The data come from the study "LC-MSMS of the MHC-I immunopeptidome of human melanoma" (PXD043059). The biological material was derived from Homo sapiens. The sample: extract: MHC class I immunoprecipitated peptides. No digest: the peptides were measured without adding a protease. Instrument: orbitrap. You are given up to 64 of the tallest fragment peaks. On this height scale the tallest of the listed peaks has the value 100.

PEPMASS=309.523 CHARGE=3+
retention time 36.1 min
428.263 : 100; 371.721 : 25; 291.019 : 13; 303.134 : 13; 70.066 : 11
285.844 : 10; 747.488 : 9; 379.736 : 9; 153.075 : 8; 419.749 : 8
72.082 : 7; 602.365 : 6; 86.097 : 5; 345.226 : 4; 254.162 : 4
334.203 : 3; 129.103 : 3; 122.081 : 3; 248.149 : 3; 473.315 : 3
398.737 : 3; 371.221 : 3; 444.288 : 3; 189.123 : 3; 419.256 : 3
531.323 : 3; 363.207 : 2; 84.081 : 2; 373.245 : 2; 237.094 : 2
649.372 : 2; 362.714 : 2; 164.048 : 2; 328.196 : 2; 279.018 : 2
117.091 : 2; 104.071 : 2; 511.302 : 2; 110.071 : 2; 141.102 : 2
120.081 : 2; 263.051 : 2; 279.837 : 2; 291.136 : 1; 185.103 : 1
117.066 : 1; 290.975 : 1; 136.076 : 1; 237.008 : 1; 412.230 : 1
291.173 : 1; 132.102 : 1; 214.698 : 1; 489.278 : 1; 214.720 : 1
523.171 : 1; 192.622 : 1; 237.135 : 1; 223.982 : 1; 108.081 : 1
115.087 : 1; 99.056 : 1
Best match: ALRSPGRGL (90%)
Calculated mass: 925.5457 Da; Share of listed intensity explained: 56%; Bond coverage: 6 of 8; Protein match: Myeloma-overexpressed gene protein (MYEOV, Q96EZ4); Location: 202-210; Species: Homo sapiens; Measured neutral mass: 925.547 Da; Order taken from the database: R3-S4, P5-G6
Peak identities:
y1	132.102
y2	189.123
y3	345.226
y7 2+	371.721
y7 3+	248.149
y8 3+	285.844
b4	428.263
y3-NH3	328.196
y7-H2O 2+	362.714
y7-NH3 2+	363.207
y8-H2O 2+	419.256
y8-NH3 2+	419.749
Imm-P	70.066
Imm-L/I	86.097